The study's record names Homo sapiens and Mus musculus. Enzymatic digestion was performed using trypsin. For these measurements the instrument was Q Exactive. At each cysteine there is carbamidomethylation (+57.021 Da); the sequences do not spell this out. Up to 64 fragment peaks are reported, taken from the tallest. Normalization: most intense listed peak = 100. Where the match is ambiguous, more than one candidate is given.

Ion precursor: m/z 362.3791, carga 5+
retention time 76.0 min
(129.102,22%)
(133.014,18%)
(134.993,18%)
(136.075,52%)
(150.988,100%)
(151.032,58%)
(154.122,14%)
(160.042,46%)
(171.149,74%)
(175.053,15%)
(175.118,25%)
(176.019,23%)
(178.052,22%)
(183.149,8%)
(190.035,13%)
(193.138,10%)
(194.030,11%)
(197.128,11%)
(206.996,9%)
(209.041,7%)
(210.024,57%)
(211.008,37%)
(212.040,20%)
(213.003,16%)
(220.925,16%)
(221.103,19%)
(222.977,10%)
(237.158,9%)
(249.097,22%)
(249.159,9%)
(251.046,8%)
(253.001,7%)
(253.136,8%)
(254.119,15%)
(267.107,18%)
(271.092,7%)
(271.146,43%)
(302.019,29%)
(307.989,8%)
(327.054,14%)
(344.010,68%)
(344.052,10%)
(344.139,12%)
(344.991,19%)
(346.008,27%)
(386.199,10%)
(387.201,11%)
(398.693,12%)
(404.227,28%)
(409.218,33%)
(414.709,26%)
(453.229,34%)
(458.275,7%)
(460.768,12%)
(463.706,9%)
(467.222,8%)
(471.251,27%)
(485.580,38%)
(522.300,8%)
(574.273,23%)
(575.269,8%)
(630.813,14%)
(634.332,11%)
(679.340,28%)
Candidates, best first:
1) SEHPPLCGRDHLSFR | confident, 99%
Precursor error: +0.4 ppm; Bonds covered: 7 of 14
Marked peaks:
y1: 175.118
y3: 409.218
y11(3+): 453.229
b12(3+): 467.222
y12(3+): 485.580
y4: 522.300
y9(2+): 574.273
y10(2+): 630.813
y11(2+): 679.340